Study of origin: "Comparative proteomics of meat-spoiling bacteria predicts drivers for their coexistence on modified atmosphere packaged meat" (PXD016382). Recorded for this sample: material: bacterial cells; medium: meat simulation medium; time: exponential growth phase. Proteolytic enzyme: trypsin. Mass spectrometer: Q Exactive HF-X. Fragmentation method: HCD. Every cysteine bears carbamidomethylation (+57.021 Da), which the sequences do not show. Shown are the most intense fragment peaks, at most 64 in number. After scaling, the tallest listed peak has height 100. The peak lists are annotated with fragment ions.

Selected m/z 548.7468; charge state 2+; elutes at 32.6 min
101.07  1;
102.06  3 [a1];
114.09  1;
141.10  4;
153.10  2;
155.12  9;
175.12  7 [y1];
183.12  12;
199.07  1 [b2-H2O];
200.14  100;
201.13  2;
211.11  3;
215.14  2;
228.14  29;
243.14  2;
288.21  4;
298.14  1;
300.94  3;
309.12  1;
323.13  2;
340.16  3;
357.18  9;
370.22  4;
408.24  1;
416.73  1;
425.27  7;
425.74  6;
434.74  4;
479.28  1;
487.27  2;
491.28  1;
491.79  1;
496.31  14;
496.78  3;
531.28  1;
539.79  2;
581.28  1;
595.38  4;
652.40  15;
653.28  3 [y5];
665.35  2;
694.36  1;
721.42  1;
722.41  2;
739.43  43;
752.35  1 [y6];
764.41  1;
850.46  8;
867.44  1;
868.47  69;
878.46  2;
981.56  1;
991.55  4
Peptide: ESQVTMMDR
Posterior probability: 0.90
Modifications: none; Mass error: +9.3 ppm; Backbone bonds with an ion: 3 of 8; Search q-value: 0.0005; Measured neutral mass: 1095.479 Da